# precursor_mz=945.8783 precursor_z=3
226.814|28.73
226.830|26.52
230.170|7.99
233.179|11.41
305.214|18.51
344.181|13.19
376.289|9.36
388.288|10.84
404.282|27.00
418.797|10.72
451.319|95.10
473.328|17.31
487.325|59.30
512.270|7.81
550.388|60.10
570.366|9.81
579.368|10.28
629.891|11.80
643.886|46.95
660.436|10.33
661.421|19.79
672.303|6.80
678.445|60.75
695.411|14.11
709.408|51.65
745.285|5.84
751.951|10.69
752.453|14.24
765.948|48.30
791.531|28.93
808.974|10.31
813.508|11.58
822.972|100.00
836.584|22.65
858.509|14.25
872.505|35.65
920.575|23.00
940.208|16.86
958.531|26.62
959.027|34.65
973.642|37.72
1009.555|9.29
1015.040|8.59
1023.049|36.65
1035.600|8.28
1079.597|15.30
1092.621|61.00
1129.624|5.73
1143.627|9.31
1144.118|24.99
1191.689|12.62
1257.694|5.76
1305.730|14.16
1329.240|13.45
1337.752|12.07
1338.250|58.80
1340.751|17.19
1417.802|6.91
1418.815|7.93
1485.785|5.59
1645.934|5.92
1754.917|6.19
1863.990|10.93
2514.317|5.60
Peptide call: [+304.2071]-VK[+304.2071]HPSEMLNVGDEIQVK[+304.2071]
Match confidence: 99%
Modifications: a TMTpro tag on the N-terminus, a TMTpro tag on K2 and a TMTpro tag on K17
Bond coverage: 15 of 16
Protein match: Small ribosomal subunit protein bS1 (rpsA, Q6MP05)
Taxon: Bdellovibrio bacteriovorus
Order not fixed by the main ion series: P4-S5
Annotation:
  305.214 cleaved tag
  376.289 a1
  404.282 b1
  418.797 b2^2
  451.319 y1
  487.325 b3^2
  550.388 y2
  570.366 b5-H2O^2
  579.368 b5^2
  643.886 b6^2
  660.436 y3-H2O
  661.421 y3-NH3
  672.303 int. PSEMLN
  678.445 y3
  709.408 b7^2
  765.948 b8^2
  791.531 y4
  822.972 b9^2
  836.584 b2
  872.505 b10^2
  920.575 y5
  940.208 precursor-NH3^3
  958.531 b12^2
  959.027 b12^2 isotope
  973.642 b3
  1023.049 b13^2
  1035.600 y6
  1079.597 b14^2
  1092.621 y7
  1143.627 b15^2
  1191.689 y8
  1305.730 y9
  1417.802 b7
  1418.815 y10

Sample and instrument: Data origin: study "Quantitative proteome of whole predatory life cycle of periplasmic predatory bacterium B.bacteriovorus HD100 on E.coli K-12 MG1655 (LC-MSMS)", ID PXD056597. The sample analysed here came from Bdellovibrio bacteriovorus HD100. Sample details: strain: HD100 and K-12 MG1655; material: cell pellet; genotype: wild type; medium: Ca/HEPES buffer. Protein cleavage by trypsin. Spectra were acquired on Orbitrap Fusion Lumos.